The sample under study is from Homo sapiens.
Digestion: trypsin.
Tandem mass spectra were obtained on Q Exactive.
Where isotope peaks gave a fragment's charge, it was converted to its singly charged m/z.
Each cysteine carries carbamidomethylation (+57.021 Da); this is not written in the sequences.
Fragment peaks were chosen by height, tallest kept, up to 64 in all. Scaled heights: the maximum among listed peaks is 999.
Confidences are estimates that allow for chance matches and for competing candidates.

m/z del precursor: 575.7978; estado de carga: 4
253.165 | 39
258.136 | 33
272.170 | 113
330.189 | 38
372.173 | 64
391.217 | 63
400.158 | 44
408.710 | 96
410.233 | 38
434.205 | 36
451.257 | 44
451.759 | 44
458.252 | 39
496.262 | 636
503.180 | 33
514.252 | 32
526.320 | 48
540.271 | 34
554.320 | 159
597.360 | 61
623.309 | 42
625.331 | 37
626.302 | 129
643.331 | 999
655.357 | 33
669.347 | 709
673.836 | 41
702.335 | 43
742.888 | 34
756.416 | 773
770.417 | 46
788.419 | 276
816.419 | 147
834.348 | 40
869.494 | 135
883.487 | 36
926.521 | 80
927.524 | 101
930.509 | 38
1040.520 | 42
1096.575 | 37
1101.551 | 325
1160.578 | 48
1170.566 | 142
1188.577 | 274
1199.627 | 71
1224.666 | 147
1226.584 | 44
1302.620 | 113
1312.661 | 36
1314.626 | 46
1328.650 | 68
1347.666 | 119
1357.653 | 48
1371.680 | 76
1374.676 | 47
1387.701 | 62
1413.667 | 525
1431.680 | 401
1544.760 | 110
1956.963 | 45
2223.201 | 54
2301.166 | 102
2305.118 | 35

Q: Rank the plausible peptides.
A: {"IRFHDFLGDSWGILFSHPR": "99%"}

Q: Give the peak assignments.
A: b2-NH3 at 253.165 | y2 at 272.170 | y3-H2O at 391.217 | int. FHD at 400.158 | b6++ at 408.710 | y4 at 496.262 | b4 at 554.320 | y5-NH3 at 626.302 | y5 at 643.331 | b5 at 669.347 | y13++ at 742.888 | y6 at 756.416 | a6 at 788.419 | b6 at 816.419 | y7 at 869.494 | y8 at 926.521 | b9 at 1101.551 | a10 at 1160.578 | b10-H2O at 1170.566 | b10 at 1188.577 | y10 at 1199.627 | y12 at 1371.680 | b11 at 1374.676 | b12-H2O at 1413.667 | b12 at 1431.680 | b13 at 1544.760

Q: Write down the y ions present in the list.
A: y2, y4, y5, y6, y7, y8, y10, y12 and y13.

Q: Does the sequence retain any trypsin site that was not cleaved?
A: 1 altogether: after R2.

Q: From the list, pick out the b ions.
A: b4, b5, b6, b9, b10, b11, b12 and b13.